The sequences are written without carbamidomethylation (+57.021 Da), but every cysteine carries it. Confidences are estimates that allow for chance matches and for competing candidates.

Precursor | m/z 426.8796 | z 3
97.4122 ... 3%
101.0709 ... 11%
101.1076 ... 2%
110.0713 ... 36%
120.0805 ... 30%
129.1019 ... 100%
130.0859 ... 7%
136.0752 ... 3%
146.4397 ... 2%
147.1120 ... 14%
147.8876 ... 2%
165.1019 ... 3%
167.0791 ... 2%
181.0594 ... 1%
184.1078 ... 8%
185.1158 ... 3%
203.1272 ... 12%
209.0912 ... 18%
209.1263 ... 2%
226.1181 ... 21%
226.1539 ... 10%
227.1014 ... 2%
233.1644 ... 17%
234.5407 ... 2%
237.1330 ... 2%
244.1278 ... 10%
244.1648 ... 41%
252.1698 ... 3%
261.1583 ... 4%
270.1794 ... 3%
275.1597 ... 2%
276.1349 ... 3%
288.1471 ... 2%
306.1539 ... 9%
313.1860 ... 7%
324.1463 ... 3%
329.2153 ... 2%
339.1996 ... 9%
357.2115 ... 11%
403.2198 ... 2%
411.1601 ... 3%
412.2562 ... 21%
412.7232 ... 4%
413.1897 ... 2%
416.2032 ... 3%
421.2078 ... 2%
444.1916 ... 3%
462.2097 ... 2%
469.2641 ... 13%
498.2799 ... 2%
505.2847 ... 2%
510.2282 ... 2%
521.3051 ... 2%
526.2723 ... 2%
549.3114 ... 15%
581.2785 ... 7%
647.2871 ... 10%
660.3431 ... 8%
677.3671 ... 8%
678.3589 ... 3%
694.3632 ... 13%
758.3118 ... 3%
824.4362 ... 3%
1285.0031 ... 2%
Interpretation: DKLFQHVS[Phospho]PK [almost certain, 99%]
PTMs: phosphorylation on S8
Formula: C55H88N15O18P
Theoretical neutral mass: 1277.6169 Da
Precursor error: +0.0 ppm
Intensity explained: 75%
Organism: Xenopus tropicalis
Observed mass: 1277.617 Da
Order taken from the database: D1-K2, F4-Q5
Peak assignments:
- 147.1120: y_1
- 244.1648: y_2
- 411.1601: y_3
- 510.2282: y_4
- 647.2871: y_5
- 324.1463: y_5++
- 244.1278: b_2
- 357.2115: b_3
- 129.1019: y_1-H2O
- 130.0859: y_1-NH3
- 226.1539: y_2-H2O
- 313.1860: y_3-H3PO4
- 412.2562: y_4-H3PO4
- 549.3114: y_5-H3PO4
- 275.1597: y_5-H3PO4++
- 677.3671: y_6-H3PO4
- 758.3118: y_6-NH3
- 824.4362: y_7-H3PO4
- 412.7232: y_7-H3PO4++
- 226.1181: b_2-H2O
- 227.1014: b_2-NH3
- 339.1996: b_3-H2O
- 329.2153: a_3
- 233.1644: internal-LF-CO
- 237.1330: internal-HV
- 261.1583: internal-LF
- 276.1349: internal-FQ
- 413.1897: internal-FQH
- 526.2723: internal-LFQH
- 101.0709: Imm-Q
- 101.1076: Imm-K
- 110.0713: Imm-H
- 120.0805: Imm-F
- 678.3589: y_6-H3PO4 isotope

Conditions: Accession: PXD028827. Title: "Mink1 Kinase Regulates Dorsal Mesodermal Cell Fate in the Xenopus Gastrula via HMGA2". The biological source of the sample is Xenopus tropicalis. Conditions of this sample: material: whole embryo lysate, soluble fraction; genotype: mink1 crispant; treatment: Cas9 with mink1 sgRNA injection; time: stage 11.5. Instrument used: LTQ Orbitrap Elite.